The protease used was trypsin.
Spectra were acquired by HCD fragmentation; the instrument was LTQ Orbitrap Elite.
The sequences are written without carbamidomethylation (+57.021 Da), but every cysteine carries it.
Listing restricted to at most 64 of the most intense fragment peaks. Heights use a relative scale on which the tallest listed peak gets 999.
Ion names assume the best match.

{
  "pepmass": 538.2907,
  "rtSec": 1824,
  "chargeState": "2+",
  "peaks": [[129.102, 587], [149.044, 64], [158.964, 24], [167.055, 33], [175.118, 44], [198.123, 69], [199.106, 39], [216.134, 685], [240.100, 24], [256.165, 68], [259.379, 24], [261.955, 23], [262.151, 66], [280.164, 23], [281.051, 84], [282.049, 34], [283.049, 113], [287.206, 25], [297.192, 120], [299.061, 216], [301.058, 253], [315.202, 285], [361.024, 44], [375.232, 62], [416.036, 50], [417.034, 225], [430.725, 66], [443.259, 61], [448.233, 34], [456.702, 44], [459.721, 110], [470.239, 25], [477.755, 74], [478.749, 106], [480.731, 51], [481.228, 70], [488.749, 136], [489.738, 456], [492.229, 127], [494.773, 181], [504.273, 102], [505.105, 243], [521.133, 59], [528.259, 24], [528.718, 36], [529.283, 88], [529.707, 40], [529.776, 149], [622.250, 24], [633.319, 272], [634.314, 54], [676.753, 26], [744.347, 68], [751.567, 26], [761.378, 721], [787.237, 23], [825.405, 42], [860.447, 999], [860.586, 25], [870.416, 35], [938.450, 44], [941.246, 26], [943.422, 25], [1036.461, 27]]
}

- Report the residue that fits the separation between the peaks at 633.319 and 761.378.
  Measured gap 128.059 versus residue mass 128.059: a match to glutamine (Q).

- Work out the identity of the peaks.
  175.118 -> y1, 262.151 -> y2, 375.232 -> y3, 504.273 -> y4, 633.319 -> y5, 761.378 -> y6, 860.447 -> y7, 430.725 -> y7^2, 494.773 -> y8^2, 216.134 -> b2, 315.202 -> b3, 443.259 -> b4, 744.347 -> y6-17, 198.123 -> b2-18, 199.106 -> b2-17, 297.192 -> b3-18, 287.206 -> a3, 529.283 -> parent-18^2, 529.776 -> parent-17^2

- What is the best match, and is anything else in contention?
  #1 SKVQEEISR (99%)

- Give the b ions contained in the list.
  b2, b3 and b4.

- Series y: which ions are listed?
  y1, y2, y3, y4, y5, y6, y7 and y8.